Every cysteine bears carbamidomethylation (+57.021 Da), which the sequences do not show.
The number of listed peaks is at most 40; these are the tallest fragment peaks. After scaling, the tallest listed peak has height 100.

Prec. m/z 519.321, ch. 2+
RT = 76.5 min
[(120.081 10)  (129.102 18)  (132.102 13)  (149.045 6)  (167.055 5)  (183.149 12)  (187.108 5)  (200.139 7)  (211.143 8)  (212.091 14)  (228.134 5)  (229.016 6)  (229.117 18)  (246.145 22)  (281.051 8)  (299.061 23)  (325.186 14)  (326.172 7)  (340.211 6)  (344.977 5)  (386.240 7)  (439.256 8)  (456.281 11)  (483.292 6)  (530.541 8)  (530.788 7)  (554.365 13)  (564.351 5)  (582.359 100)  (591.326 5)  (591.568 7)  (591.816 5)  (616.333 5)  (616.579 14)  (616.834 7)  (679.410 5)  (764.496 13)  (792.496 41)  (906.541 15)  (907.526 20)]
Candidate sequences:
1. KGISPVPINL (99%)
Modifications: none; Elemental formula: C48H84N12O13; Monoisotopic mass: 1036.6281 Da; Share of listed intensity explained: 60%; Observed mass: 1036.627 Da; Order not shown by the fragments: K1-S4
Fragment matches:
y1: 132.102
y2: 246.145
y4: 456.281
b4: 386.240
b5: 483.292
b6: 582.359
b7: 679.410
b7++: 340.211
b8: 792.496
b9: 906.541
y2-H2O: 228.134
y2-NH3: 229.117
y4-NH3: 439.256
b6-H2O: 564.351
a6: 554.365
internal PI-CO: 183.149
internal PI: 211.143
internal PIN: 325.186

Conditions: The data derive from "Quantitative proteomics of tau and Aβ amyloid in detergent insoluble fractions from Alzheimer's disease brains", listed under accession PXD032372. The specimen is from Homo sapiens. Digestion: Lys-N. Spectra from Orbitrap Eclipse, fragmentation method HCD.